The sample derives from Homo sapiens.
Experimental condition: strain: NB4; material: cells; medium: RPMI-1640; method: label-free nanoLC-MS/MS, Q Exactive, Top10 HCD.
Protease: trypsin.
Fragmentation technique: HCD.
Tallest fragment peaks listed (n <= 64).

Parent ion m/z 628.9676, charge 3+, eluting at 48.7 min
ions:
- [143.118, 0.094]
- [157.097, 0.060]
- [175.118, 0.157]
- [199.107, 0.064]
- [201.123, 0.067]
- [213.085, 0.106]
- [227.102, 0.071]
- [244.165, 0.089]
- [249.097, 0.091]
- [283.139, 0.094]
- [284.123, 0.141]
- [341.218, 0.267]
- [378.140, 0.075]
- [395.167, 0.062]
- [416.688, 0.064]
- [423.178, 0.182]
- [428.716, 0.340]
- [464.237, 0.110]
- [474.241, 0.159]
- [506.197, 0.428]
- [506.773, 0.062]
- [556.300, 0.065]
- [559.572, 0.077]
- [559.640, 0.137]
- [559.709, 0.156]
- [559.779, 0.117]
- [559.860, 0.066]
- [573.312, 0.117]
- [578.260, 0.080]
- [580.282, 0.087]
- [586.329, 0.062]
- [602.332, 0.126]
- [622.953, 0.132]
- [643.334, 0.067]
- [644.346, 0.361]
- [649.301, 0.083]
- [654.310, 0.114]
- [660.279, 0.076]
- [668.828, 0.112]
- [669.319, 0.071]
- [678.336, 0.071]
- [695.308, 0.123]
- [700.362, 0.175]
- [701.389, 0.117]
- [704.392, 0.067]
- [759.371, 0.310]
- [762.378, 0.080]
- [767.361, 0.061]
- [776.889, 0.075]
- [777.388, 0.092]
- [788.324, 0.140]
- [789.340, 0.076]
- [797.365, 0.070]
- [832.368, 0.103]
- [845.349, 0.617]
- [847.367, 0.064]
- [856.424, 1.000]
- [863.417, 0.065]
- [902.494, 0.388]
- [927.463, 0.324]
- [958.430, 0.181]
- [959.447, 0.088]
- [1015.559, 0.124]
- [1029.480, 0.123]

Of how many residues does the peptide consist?
18 amino acid residues.

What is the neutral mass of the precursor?
1883.881 Da, i.e. (m/z − 1.00728) × 3.

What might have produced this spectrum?
[Gln->pyro-Glu]-QHEQPGQGIAPDAVNGQR (0.99)

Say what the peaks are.
- y8, 856.424
- b8, 845.349
- b4, 506.197
- y6, 644.346
- y8++, 428.716
- y9, 927.463
- y7, 759.371
- b8++, 423.178
- b9, 958.430
- y4, 474.241
- y1, 175.118
- internal APD, 284.123
- b7, 788.324
- b10, 1029.480
- y5, 573.312
- y9++, 464.237
- internal PD, 213.085
- internal QPG, 283.139
- b2, 249.097
- b6, 660.279
- b3, 378.140
- internal HEQ, 395.167

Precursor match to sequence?
We calculate m/z 628.9698, so the error is -3.4 ppm.

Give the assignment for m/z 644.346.
At m/z 644.346 the ion is y6, which denotes the last 6 residues (AVNGQR), charge 1+.

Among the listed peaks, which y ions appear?
y1, y4, y5, y6, y7, y8 and y9.

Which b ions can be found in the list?
b2, b3, b4, b6, b7, b8, b9 and b10.